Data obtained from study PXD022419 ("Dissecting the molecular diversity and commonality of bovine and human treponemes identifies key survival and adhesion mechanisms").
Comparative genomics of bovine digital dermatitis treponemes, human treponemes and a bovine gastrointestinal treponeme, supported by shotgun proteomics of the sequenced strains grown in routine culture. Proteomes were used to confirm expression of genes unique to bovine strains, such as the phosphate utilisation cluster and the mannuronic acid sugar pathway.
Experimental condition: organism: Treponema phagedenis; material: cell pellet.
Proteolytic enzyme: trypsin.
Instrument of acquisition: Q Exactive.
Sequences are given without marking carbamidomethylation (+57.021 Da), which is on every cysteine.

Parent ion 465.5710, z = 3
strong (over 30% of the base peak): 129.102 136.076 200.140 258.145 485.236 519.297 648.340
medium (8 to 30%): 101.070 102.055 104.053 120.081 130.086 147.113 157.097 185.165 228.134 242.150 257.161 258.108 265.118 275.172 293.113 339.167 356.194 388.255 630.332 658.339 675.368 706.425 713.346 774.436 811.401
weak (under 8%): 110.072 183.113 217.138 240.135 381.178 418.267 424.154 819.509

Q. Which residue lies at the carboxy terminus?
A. Lysine, written K.

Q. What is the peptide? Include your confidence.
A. NIQEVYEMLQK
How sure: 99%
Close rivals: nothing close

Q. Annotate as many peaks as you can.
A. Q immonium 101.07; E immonium 102.06; M immonium 104.05; y1-H2O 129.10; y1-NH3 130.09; Y immonium 136.08; y1 147.11; a2 200.14; b2 228.13; internal IQ 242.15; y2-H2O 257.16; internal QE 258.11; y2-NH3 258.15; internal YE-CO 265.12; y2 275.17; internal YE 293.11; b3-NH3 339.17; b3 356.19; y3 388.26; internal YEM 424.15; b4 485.24; y4 519.30; y5-H2O 630.33; y5 648.34; y6 811.40